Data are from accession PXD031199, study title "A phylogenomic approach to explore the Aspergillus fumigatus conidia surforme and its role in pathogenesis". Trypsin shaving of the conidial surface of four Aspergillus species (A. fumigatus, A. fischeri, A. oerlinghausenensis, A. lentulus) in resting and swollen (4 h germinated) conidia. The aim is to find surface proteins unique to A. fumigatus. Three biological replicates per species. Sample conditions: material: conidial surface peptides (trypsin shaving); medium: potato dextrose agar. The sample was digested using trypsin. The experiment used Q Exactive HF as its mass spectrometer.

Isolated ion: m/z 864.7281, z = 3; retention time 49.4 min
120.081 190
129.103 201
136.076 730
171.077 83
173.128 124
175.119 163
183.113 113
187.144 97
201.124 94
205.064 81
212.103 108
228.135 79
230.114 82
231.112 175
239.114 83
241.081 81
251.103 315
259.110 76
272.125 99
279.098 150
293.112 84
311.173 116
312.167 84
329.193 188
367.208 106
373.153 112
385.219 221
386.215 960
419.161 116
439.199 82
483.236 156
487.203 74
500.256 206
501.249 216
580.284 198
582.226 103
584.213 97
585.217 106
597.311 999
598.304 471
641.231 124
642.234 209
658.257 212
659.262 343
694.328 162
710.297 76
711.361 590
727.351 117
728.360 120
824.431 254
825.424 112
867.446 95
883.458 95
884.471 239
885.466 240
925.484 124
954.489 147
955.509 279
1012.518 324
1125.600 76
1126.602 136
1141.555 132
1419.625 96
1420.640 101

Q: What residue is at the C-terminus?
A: Arginine (R)

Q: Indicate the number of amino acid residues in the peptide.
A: 24 amino acid residues.

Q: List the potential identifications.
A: VTQSGSFYM(+15.99)GVDYESTLNPNGPGR
ID confidence: 0.99
Next best: none found

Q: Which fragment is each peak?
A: y1 (175.12), y3 (329.19), y4 (386.22), y5 (500.26), y6 (597.31), y7 (711.36), y8 (824.43), y9 (925.48), y10 (1012.52), y11 (1141.56), y13 (1419.63), b2 (201.12), y3-17 (312.17), y5-17 (483.24), y6-17 (580.28), y7-17 (694.33), b2-18 (183.11), b3-18 (311.17), a2 (173.13), int. M(+15.99)G (205.06), int. NP (212.10), int. LN (228.14), int. TQ (230.11), int. DY-28 (251.10), int. GVD (272.13), int. DY (279.10), int. YE (293.11), int. M(+15.99)GVD (419.16), imm(F) (120.08), imm(Y) (136.08), y13 M+1 (1420.64)